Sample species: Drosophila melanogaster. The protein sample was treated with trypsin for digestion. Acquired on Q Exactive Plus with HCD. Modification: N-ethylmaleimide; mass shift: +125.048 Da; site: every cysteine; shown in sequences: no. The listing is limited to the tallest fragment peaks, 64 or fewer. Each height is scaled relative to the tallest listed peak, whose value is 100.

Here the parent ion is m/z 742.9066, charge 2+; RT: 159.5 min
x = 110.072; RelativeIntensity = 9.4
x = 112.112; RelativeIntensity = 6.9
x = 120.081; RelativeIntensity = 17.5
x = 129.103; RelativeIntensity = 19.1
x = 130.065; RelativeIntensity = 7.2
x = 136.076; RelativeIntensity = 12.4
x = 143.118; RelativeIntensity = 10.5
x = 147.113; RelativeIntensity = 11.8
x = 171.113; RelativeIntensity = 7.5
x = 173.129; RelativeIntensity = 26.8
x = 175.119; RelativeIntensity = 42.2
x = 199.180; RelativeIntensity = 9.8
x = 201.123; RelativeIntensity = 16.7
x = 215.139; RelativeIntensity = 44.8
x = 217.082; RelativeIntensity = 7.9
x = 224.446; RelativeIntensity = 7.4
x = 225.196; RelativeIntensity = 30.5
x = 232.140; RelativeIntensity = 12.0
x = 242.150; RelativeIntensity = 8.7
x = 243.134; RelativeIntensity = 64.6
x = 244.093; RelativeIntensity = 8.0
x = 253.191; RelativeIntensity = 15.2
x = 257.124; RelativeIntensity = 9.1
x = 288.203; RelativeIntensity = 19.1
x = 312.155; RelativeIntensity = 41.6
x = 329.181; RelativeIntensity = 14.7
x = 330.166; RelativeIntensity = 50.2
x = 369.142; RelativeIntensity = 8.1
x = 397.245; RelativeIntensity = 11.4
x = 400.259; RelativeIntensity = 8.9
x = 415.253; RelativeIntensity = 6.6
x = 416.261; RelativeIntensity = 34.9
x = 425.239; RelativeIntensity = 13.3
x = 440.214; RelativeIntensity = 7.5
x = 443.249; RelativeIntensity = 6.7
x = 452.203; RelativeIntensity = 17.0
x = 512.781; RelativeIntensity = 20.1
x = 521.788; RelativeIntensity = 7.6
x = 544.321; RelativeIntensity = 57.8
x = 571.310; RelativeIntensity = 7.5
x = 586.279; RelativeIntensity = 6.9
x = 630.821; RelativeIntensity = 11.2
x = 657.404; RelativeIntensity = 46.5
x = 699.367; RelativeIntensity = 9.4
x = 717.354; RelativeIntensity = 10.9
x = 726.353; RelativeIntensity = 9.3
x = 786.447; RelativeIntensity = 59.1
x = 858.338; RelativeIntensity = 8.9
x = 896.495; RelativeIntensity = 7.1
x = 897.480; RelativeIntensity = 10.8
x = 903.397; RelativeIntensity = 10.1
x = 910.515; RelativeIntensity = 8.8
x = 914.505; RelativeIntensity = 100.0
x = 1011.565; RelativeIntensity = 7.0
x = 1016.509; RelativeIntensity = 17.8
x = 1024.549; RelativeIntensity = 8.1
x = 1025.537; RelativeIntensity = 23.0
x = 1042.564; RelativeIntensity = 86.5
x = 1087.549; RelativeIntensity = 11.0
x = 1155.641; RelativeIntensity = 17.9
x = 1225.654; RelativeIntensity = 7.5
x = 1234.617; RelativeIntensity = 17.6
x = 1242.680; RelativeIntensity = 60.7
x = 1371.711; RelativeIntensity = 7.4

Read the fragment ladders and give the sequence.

For the precursor at m/z 742.9066 in charge state 2+, the neutral mass is 1483.799 Da.

Reading from the C-terminal end, the y series starts at water plus a proton (19.018):
y1 175.119: +156.101 = R
y2 288.203: +113.084 = L/I
y3 416.261: +128.058 = Q
y4 544.321: +128.060 = Q
y5 657.404: +113.083 = L/I
y6 786.447: +129.043 = E
y7 914.505: +128.058 = Q
y8 1042.564: +128.059 = Q
y9 1155.641: +113.077 = L/I
y10 1242.680: +87.039 = S
y11 1371.711: +129.031 = E
From: last y ion; to: whole peptide (MH+); difference: 113.09 = L/I

b ladder as read from the N-terminus, with a proton (1.007) as the base:
b2 243.134: +242.127 = a gap, perhaps E + L/I, or K + N
b3 330.166: +87.032 = S
b4 443.249: +113.083 = L/I
b5 571.310: +128.061 = Q
b6 699.367: +128.057 = Q

The matching sequence is IESLQQEIQQLR, which has a calculated mass of 1483.799 Da. These steps cannot tell L from I.

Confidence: 0.99
Annotation:
- int(SL-CO), 173.129
- y1, 175.119
- int(SL), 201.123
- a2, 215.139
- int(ES), 217.082
- int(LQ), 242.150
- b2, 243.134
- int(QQ), 257.124
- y2, 288.203
- b3-H2O, 312.155
- int(SLQ), 329.181
- b3, 330.166
- a4, 415.253
- y3, 416.261
- b4-H2O, 425.239
- b4, 443.249
- y8-H2O 2+, 512.781
- y8 2+, 521.788
- y4, 544.321
- b5, 571.310
- y5, 657.404
- b6, 699.367
- y6, 786.447
- y7-H2O, 896.495
- y7-NH3, 897.480
- y7, 914.505
- y8-H2O, 1024.549
- y8-NH3, 1025.537
- y8, 1042.564
- y9, 1155.641
- y10-NH3, 1225.654
- y10, 1242.680
- y11, 1371.711